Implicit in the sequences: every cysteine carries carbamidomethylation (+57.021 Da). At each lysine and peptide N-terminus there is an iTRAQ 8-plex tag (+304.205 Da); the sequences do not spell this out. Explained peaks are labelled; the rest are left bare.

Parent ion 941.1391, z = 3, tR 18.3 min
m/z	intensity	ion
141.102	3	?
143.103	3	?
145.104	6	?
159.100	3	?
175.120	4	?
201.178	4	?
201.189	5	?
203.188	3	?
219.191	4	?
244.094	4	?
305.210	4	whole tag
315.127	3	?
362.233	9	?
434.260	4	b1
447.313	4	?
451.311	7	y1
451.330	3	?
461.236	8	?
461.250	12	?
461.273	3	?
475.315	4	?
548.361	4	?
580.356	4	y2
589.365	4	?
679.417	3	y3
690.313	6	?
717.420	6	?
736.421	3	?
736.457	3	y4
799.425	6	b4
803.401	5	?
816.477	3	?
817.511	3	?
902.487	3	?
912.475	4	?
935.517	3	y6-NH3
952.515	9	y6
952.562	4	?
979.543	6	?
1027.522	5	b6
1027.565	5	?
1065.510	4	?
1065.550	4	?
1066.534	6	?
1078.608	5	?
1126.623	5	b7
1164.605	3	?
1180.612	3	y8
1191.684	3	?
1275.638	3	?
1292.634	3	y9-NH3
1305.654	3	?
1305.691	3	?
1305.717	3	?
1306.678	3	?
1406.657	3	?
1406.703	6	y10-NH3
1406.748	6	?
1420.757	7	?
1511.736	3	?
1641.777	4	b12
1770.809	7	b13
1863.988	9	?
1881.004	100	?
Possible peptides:
1. EHDLLDVSGQNEEVSEGVEK | very high
Elemental formula: C105[13C]14H193N31[15N]2O45
Precursor mass error: -10.1 ppm
Matched intensity: 19%
Cleavages seen: 11 of 19
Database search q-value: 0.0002
Residues whose order the peaks leave open: H2-L4, L5-D6, S8-E12, S15-E16

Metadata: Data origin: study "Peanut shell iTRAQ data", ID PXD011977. Origin (species): Arachis hypogaea. Sample details: run type: fraction series; material: shell; extract: high-pH reversed-phase peptide fraction; itraq channels: mixed treatment conditions. Protein cleavage by trypsin. Measured on TripleTOF 5600.